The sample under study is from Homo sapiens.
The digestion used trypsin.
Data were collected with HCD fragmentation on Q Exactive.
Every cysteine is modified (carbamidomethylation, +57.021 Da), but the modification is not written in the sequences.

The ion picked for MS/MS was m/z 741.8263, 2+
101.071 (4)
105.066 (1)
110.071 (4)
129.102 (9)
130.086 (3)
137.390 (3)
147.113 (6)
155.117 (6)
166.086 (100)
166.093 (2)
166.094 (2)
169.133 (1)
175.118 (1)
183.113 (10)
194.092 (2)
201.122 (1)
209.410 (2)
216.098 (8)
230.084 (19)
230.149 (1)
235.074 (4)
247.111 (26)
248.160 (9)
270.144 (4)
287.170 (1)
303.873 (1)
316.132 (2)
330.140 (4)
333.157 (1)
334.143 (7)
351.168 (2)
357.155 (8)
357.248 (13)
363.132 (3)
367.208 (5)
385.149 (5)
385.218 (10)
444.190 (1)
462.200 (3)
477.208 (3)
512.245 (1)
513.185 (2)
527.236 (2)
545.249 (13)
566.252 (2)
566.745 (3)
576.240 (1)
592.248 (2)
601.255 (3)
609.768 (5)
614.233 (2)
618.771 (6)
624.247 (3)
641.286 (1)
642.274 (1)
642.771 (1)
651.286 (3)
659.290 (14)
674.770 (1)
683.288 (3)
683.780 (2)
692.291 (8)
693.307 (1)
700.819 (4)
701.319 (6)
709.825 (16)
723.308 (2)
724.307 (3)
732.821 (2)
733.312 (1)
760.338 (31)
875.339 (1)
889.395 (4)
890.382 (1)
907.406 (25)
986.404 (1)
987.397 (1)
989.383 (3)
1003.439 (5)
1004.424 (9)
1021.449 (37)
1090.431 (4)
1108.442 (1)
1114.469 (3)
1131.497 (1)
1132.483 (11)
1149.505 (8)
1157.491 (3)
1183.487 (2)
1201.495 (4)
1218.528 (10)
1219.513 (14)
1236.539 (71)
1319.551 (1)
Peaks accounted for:
- 147.11: y1
- 248.16: y2
- 385.22: y3
- 545.25: y4
- 659.29: y5
- 760.34: y6
- 907.41: y7
- 1021.45: y8
- 1149.51: y9
- 1236.54: y10
- 618.77: y10 2+
- 692.29: y11 2+
- 247.11: b2
- 334.14: b3
- 462.20: b4
- 576.24: b5
- 723.31: b6
- 129.10: y1-H2O
- 130.09: y1-NH3
- 230.15: y2-H2O
- 367.21: y3-H2O
- 527.24: y4-H2O
- 641.29: y5-H2O
- 889.40: y7-H2O
- 890.38: y7-NH3
- 1003.44: y8-H2O
- 1004.42: y8-NH3
- 1131.50: y9-H2O
- 1132.48: y9-NH3
- 566.25: y9-H2O 2+
- 566.75: y9-NH3 2+
- 1218.53: y10-H2O
- 1219.51: y10-NH3
- 609.77: y10-H2O 2+
- 683.29: y11-H2O 2+
- 683.78: y11-NH3 2+
- 183.11: b2-CH4SO
- 270.14: b3-CH4SO
- 316.13: b3-H2O
- 444.19: b4-H2O
- 512.25: b5-CH4SO
- 709.83: parent-CH4SO 2+
- 732.82: parent-H2O 2+
- 733.31: parent-NH3 2+
- 216.10: internal SQ
- 235.07: internal M(ox)S
- 330.14: internal SQN
- 363.13: internal M(ox)SQ
- 477.21: internal SQNF
- 513.19: internal TNCH
- 101.07: immonium Q
- 110.07: immonium H
Possible peptides:
- VM(ox)SQNFTNCHTK (0.99)
PTMs: oxidation on M2
Formula: C60H95N19O21S2
Matched intensity: 66%
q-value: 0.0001
Protein match: Ras GTPase-activating protein-binding protein 1 (G3BP1, Q13283)
Neutral mass: 1481.638 Da
Stretches of unproven order: none